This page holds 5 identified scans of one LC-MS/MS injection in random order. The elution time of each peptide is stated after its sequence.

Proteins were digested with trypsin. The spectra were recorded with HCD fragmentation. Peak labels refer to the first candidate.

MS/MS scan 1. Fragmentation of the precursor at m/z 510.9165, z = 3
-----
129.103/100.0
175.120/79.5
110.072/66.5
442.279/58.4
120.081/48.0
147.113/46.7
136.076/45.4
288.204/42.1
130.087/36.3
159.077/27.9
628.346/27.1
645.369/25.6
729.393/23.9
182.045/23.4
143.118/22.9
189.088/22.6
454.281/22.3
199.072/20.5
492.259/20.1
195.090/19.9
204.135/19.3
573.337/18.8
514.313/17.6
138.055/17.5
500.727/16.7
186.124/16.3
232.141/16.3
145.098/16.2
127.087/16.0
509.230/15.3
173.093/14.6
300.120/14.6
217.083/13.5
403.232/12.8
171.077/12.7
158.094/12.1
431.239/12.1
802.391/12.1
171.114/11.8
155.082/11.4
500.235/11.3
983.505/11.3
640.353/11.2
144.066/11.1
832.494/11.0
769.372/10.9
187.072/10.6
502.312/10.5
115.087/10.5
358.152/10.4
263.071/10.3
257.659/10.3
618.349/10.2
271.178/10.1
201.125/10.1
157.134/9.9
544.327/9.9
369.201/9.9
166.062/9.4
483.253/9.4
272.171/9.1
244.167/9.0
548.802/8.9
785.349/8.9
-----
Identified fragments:
m/z 175.120: y1
m/z 431.239: y4
m/z 544.327: y5
m/z 645.369: y6
m/z 983.505: y10
m/z 492.259: y10 2+
m/z 548.802: y11 2+
m/z 263.071: b2
m/z 158.094: y1-NH3
m/z 628.346: y6-NH3
m/z 483.253: y10-H2O 2+
m/z 199.072: b2-CH4SO
m/z 300.120: b3-CH4SO
m/z 110.072: imm H
Proposed peptide: DM(+15.99)TALSGGHTIGQAR (confidence 0.99)
Eluted at 19.1 min

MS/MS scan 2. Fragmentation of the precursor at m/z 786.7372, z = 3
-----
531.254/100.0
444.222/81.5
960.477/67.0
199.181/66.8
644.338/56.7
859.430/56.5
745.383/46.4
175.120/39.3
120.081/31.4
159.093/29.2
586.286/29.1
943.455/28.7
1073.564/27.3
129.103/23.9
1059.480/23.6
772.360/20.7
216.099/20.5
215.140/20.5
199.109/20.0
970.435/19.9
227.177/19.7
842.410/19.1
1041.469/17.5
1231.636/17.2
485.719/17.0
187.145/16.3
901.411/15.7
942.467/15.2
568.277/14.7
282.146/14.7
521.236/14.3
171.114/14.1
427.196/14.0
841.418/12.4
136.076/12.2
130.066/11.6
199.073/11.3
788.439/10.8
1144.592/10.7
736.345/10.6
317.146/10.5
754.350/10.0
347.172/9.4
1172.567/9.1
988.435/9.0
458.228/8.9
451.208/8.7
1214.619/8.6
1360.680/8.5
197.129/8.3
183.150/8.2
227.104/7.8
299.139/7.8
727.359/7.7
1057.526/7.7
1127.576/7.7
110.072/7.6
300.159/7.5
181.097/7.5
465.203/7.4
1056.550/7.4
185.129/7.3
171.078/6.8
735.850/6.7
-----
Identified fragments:
m/z 175.120: y1
m/z 347.172: y3
m/z 444.222: y4
m/z 531.254: y5
m/z 644.338: y6
m/z 745.383: y7
m/z 859.430: y8
m/z 960.477: y9
m/z 1073.564: y10
m/z 1144.592: y11
m/z 1231.636: y12
m/z 1360.680: y13
m/z 227.177: b2
m/z 1127.576: b11
m/z 1214.619: b12
m/z 427.196: y4-NH3
m/z 841.418: y8-H2O
m/z 842.410: y8-NH3
m/z 942.467: y9-H2O
m/z 943.455: y9-NH3
m/z 1056.550: y10-NH3
m/z 1057.526: y21-H2O 2+
m/z 199.181: a2
m/z 171.114: int PT-CO
m/z 181.097: int PT-H2O
m/z 185.129: int AL
m/z 187.145: int LT-CO
m/z 197.129: int LT-H2O
m/z 199.109: int PT
m/z 215.140: int LT
m/z 216.099: int TN
m/z 282.146: int PTT-H2O
m/z 299.139: int TNT-H2O
m/z 300.159: int PTT
m/z 317.146: int TNT
m/z 458.228: int PTTGT
m/z 159.093: imm W
Proposed peptide: LIPTTGTGAWESALTNTLSPGDR (confidence 0.99)
Eluted at 66.5 min

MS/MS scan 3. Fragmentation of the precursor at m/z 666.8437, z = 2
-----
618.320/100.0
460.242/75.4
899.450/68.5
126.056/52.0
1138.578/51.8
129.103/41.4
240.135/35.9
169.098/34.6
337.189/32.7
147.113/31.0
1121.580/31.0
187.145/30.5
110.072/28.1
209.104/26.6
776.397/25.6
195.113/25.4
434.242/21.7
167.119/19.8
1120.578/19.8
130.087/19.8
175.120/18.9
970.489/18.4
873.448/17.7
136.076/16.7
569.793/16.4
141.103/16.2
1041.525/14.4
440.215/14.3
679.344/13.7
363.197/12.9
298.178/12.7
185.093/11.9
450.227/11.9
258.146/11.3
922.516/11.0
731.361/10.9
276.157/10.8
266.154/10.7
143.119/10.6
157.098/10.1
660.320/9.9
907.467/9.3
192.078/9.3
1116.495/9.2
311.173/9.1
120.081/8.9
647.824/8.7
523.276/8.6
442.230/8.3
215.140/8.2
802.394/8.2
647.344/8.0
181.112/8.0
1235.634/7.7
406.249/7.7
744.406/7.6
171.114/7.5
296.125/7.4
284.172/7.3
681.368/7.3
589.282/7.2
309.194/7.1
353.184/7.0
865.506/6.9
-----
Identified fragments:
m/z 147.113: y1
m/z 276.157: y2
m/z 460.242: y4
m/z 589.282: y5
m/z 660.320: y6
m/z 731.361: y7
m/z 802.394: y8
m/z 899.450: y9
m/z 450.227: y9 2+
m/z 1041.525: y11
m/z 1138.578: y12
m/z 569.793: y12 2+
m/z 1235.634: y13
m/z 618.320: y13 2+
m/z 195.113: b2
m/z 434.242: b5
m/z 744.406: b9
m/z 873.448: b10
m/z 129.103: y1-H2O
m/z 130.087: y1-NH3
m/z 258.146: y2-H2O
m/z 442.230: y4-H2O
m/z 1120.578: y12-H2O
m/z 167.119: a2
m/z 406.249: a5
m/z 141.103: int PA-CO
m/z 157.098: int PS-CO
m/z 169.098: int PA
m/z 185.093: int PS
m/z 240.135: int PAA
m/z 311.173: int AAPA
m/z 337.189: int PPAA
m/z 440.215: int PAAAE
Proposed peptide: PPPAAPAAAEPSEK (confidence 0.99)
Eluted at 28.3 min

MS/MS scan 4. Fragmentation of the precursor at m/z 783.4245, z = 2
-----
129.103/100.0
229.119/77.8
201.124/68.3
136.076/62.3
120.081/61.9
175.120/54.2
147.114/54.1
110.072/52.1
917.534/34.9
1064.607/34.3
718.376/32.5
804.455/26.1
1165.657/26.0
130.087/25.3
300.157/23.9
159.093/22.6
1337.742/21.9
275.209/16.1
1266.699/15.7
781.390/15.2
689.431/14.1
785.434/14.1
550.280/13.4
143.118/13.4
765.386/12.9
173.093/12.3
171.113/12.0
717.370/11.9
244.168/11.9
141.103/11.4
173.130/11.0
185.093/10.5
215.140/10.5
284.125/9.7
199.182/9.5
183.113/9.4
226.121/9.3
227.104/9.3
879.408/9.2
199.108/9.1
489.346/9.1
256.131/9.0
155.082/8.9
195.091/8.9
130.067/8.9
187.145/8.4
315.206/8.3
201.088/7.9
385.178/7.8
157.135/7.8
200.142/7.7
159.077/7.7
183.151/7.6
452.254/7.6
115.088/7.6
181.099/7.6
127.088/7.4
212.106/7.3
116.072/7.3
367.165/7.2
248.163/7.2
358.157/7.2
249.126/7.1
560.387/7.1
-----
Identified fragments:
m/z 147.114: y1
m/z 275.209: y2
m/z 489.346: y4
m/z 560.387: y5
m/z 689.431: y6
m/z 804.455: y7
m/z 917.534: y8
m/z 1064.607: y9
m/z 1165.657: y10
m/z 1266.699: y11
m/z 1337.742: y12
m/z 229.119: b2
m/z 300.157: b3
m/z 129.103: y1-H2O
m/z 130.087: y1-NH3
m/z 201.124: a2
m/z 155.082: int AT-H2O
m/z 173.093: int AT
m/z 187.145: int TI-CO
m/z 201.088: int EA
m/z 215.140: int TI
m/z 249.126: int TF
m/z 120.081: imm F
Proposed peptide: VEATTFLDEATIKK (confidence 0.99)
Eluted at 46.0 min

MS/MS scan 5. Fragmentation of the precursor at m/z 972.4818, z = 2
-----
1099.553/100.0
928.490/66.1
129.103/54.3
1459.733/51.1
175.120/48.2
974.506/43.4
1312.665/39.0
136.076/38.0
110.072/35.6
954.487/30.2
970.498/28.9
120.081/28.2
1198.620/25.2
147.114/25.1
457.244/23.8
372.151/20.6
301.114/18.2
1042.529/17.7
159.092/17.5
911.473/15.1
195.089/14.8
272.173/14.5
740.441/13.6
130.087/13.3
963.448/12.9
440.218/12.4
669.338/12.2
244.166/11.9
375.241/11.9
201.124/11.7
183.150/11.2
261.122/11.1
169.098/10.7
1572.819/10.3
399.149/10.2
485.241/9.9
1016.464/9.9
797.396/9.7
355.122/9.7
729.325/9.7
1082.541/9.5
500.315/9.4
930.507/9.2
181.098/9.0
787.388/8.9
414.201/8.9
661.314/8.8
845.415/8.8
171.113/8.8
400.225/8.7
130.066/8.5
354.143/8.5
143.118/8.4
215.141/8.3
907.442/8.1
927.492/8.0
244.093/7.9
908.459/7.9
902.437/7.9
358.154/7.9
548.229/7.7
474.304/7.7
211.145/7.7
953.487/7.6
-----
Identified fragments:
m/z 175.120: y1
m/z 375.241: y3
m/z 474.304: y4
m/z 928.490: y8
m/z 1042.529: y9
m/z 1099.553: y10
m/z 1198.620: y11
m/z 1312.665: y12
m/z 1459.733: y13
m/z 1572.819: y14
m/z 244.093: b3
m/z 372.151: b4
m/z 485.241: b5
m/z 845.415: b8
m/z 902.437: b9
m/z 911.473: y8-NH3
m/z 1082.541: y10-NH3
m/z 354.143: b4-H2O
m/z 355.122: b4-NH3
m/z 729.325: b7-NH3
m/z 457.244: a5
m/z 201.124: int VT
m/z 301.114: int N(+0.98)GQ
m/z 414.201: int N(+0.98)GQI
m/z 120.081: imm F
Proposed peptide: AN(+0.98)GQIFNVGNPNNEVTVR (confidence 0.98)
Eluted at 49.5 min